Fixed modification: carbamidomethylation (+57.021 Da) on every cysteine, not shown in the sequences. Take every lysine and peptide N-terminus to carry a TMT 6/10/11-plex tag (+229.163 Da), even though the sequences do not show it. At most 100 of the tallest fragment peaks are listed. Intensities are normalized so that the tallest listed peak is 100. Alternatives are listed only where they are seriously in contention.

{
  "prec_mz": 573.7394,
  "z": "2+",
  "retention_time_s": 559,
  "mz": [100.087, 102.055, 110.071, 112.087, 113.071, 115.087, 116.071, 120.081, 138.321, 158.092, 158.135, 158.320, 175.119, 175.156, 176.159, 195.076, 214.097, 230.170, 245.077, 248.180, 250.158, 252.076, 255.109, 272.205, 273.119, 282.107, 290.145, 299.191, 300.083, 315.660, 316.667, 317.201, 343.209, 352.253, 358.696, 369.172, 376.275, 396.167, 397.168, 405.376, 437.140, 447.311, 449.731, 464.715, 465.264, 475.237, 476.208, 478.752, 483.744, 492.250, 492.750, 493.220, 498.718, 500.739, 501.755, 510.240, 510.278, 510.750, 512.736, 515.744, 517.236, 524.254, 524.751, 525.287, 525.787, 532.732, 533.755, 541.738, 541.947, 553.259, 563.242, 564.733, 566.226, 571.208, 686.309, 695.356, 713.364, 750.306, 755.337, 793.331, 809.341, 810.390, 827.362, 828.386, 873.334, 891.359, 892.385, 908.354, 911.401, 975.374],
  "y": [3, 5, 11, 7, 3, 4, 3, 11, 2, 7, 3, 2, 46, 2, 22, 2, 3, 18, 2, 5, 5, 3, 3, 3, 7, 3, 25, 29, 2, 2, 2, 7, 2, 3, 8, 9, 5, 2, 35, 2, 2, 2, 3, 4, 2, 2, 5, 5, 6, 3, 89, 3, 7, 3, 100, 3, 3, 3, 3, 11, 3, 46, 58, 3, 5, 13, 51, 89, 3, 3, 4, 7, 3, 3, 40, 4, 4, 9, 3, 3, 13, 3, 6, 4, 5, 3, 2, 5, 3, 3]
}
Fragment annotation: y(1) +R at 175.119, y(2) +D at 290.145, y(4) +M[Oxidation]E at 566.226, y(6) +PS at 750.306, b(1) +S[Phospho] at 397.168, y(1)-NH3 at 158.092, y(2)-NH3 at 273.119, y(6)-CH4SO at 686.309, b(2)-H2O at 476.208, b(3)-H2O at 563.242, b(5)-CH4SO at 793.331, b(6)-CH4SO at 908.354, a(1) at 369.172, a(3) at 553.259, p-H3PO4++ at 524.751, p-CH4SO++ at 541.738, p-H2O++ at 564.733, imm(E) at 102.055, imm(R-NH3) at 112.087, tag ion at 230.170
Plausible peptides:
1) S[Phospho]PSM[Oxidation]EDR	0.98
Molecular formula: C39[13C]4H73N11[15N]O20PS; Mass error: +1.4 ppm; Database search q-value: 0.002; Precursor neutral mass: 1145.464 Da; Order taken from the database: P2-S3, M4-E5

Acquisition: Sample organism: Danio rerio. Liver lysis in 8 M urea, trypsin digestion, TMT labelling and pooling, high-pH reverse-phase fractionation into 6 fractions, IMAC phosphopeptide enrichment; nanoLC (EASY-nLC 1000) Q Exactive Plus DDA, HCD. Experimental condition: material: liver; extract: IMAC phosphopeptide enrichment; tmt mix: wild type and elovl6 knockout livers. The protease used was trypsin. These are HCD spectra acquired on Q Exactive Plus.